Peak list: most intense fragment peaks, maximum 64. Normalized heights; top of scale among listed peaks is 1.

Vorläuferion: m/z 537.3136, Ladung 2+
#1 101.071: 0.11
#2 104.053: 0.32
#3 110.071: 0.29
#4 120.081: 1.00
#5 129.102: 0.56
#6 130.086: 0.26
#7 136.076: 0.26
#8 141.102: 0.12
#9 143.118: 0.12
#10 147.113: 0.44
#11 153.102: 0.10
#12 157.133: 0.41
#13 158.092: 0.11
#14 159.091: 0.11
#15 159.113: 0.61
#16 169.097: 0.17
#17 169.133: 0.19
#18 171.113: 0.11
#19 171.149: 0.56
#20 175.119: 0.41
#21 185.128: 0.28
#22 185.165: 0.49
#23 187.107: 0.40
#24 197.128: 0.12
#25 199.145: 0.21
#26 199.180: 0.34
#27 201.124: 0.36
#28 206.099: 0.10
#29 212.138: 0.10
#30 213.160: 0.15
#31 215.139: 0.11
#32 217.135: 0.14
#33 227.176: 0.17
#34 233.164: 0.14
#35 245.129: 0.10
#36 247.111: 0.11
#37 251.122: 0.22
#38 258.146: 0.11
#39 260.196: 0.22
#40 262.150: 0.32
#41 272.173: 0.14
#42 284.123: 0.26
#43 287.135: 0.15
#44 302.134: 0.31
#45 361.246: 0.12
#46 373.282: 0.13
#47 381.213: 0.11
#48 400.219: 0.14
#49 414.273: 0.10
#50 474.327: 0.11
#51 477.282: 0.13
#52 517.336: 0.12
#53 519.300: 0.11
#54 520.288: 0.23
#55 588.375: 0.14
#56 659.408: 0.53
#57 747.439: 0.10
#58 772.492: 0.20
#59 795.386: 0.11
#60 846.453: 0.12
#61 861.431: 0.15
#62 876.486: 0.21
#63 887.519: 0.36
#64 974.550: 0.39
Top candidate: VSDIANTLLK (confidence 0.99)
Modifications: none; Molecular formula: C47H84N12O16; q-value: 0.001; Precursor neutral mass: 1072.613 Da; Residues whose order the peaks leave open: none
Marked peaks:
| m/z | ion |
|---|---|
| 129.102 | y1-H2O |
| 130.086 | y1-NH3 |
| 147.113 | y1 |
| 159.113 | a2 |
| 169.097 | b2-H2O |
| 187.107 | b2 |
| 260.196 | y2 |
| 284.123 | b3-H2O |
| 287.135 | int ANT |
| 302.134 | b3 |
| 373.282 | y3 |
| 400.219 | int IANT |
| 474.327 | y4 |
| 588.375 | y5 |
| 659.408 | y6 |
| 772.492 | y7 |
| 887.519 | y8 |
| 974.550 | y9 |

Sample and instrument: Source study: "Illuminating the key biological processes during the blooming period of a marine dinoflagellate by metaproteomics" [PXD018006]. The sample was obtained from Prorocentrum donghaiense. Conditions of this sample: material: cells (field phytoplankton); setting: coastal sea, dinoflagellate bloom area; extract: tryptic peptides, high-pH reversed-phase fraction. The proteins were cleaved with trypsin. Fragmentation by HCD; spectra measured on Q Exactive HF.